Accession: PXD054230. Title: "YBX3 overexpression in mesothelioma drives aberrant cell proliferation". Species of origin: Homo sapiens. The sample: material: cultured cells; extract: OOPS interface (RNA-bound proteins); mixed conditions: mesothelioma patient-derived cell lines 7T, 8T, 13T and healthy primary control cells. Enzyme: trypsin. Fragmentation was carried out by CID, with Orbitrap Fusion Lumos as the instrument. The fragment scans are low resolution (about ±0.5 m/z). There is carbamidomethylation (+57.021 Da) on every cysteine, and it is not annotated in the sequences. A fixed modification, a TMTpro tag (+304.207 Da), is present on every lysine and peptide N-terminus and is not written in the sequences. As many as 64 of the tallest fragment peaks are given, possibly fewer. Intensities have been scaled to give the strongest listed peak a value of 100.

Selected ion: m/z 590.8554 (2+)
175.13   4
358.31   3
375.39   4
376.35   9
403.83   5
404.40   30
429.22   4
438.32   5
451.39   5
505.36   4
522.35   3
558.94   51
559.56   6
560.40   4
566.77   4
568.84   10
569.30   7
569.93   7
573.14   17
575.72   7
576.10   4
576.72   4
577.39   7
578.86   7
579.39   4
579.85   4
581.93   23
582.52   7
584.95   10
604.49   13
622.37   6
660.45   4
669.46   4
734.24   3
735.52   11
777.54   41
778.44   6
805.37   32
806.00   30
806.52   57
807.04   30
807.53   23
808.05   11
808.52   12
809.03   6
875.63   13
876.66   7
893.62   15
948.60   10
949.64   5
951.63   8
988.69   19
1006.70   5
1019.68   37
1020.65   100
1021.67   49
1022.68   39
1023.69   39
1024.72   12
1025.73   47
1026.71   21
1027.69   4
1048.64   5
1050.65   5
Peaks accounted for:
175.13,y1
375.39,y3
577.39,y5
777.54,y7
404.40,b1
505.36,b2
604.49,b3
735.52,b4
806.52,b5
893.62,b6
1006.70,b7
358.31,y3-NH3
875.63,b6-H2O
988.69,b7-H2O
376.35,a1
581.93,prec-H2O++
778.44,y7 isotope
876.66,b6-H2O isotope
Sequence: VTVMASLR - confident, 99%
Molecular formula: C45[13C]7H94N12[15N]2O14S
Monoisotopic mass: 1179.6970 Da
Precursor mass error: -0.7 ppm
Explained intensity: 27%
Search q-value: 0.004
From protein: DNA-dependent protein kinase catalytic subunit (PRKDC, P78527)
Observed mass: 1179.696 Da
Residues whose order the peaks leave open: none